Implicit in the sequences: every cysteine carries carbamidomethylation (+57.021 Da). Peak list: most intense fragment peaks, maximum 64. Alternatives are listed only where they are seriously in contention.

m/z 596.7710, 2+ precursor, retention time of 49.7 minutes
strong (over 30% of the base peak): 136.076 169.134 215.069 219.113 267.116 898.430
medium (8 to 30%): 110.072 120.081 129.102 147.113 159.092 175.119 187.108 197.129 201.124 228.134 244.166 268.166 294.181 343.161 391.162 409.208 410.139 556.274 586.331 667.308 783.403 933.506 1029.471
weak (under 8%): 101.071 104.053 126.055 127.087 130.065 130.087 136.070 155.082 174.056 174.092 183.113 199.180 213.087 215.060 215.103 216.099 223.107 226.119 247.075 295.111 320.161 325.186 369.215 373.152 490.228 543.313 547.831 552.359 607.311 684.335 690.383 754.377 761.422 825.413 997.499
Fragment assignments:
147.113,y1
294.181,y2
409.208,y3
556.274,y4
684.335,y5
783.403,y6
898.430,y7
1029.471,y8
295.111,b2
410.139,b3
129.102,y1-H2O
130.087,y1-NH3
667.308,y5-NH3
267.116,a2
187.108,DV-CO internal
215.103,DV internal
228.134,VQ internal
247.075,MD internal
343.161,DVQ internal
391.162,QFD internal
490.228,DVQF internal
101.071,imm. Q
104.053,imm. M
120.081,imm. F
136.076,imm. Y
Putative peptide: YMDVQFDFK
Conf.: 0.99
Could also be: none in contention
PTMs: none; Formula: C56H77N11O16S; Theoretical neutral mass: 1191.5270 Da; Mass error: +0.3 ppm; Intensity explained: 50%; Bond coverage: 8 of 8; Taxon: Homo sapiens; Neutral mass: 1191.527 Da

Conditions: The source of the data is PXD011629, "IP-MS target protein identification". The digest was prepared with trypsin. Dissociation method: HCD.